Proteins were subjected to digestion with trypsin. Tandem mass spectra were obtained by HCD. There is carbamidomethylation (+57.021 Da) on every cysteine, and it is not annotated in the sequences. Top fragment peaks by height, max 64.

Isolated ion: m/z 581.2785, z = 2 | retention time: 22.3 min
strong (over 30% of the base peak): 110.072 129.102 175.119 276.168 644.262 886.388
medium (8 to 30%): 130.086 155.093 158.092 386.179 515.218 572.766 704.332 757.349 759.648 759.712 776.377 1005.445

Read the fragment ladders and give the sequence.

The neutral mass is 1160.542 Da for the 2+ precursor at m/z 581.2785.

Series: y; read from: C-terminus; start: water plus a proton (19.018):
y1 175.119: +156.101 = R
y2 276.168: +101.049 = T
y? 776.377: +500.209 = a gap, not read here
y? 1005.445: +229.068 = a gap that fits D + N (order open)
Gap between the last y ion and the whole peptide (MH+): 156.10 = R

In the b series, reading runs from the N-terminus and begins at a proton (1.007):
b? 386.179: +385.172 = a gap, not read here
b? 515.218: +129.039 = E
b? 644.262: +129.044 = E
b? 757.349: +113.087 = L/I
b? 886.388: +129.039 = E
Step from the final b ion to the whole peptide (MH+ - H2O): 257.15 = a gap that fits E + K, or R + T (order open)

These singly charged ions give only part of the sequence: R[229.068 Da]EELETR. L = Leu or Ile.

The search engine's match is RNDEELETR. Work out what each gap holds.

The gap of 229.068 is ND, calculated 229.070.
The peptide's calculated mass is 1160.542 Da.

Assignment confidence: 99%
What each peak is: 158.092: y1-NH3, 175.119: y1, 276.168: y2, 386.179: b3, 515.218: b4, 572.766: precursor-NH3++, 644.262: b5, 757.349: b6, 776.377: y6, 886.388: b7, 1005.445: y8